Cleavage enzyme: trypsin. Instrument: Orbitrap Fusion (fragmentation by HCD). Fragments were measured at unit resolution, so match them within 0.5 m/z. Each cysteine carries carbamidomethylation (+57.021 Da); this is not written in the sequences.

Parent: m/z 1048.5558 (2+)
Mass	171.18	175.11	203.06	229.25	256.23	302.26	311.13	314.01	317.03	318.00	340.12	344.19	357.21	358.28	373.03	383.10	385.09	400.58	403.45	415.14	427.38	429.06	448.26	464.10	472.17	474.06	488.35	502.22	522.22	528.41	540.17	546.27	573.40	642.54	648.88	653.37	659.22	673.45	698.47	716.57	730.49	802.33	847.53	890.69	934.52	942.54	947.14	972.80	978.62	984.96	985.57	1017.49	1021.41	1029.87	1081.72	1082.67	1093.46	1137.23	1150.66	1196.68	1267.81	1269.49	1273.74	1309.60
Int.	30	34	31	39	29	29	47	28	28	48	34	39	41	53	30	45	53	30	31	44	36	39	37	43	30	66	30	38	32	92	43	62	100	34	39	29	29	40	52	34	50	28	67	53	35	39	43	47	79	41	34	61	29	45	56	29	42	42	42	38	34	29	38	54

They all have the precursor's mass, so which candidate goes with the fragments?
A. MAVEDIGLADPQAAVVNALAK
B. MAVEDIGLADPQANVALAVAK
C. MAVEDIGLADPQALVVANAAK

The answer is C. Matches (b and y ions) = 10 for A, 11 for B and 13 for C.

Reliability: 0.99
Identified fragments: 175.11 a2, 203.06 b2, 302.26 b3, 403.45 y4, 546.27 b5, 573.40 y6, 659.22 b6, 716.57 b7, 1081.72 y11, 1082.67 y11 iso1, 1196.68 y12, 1267.81 y13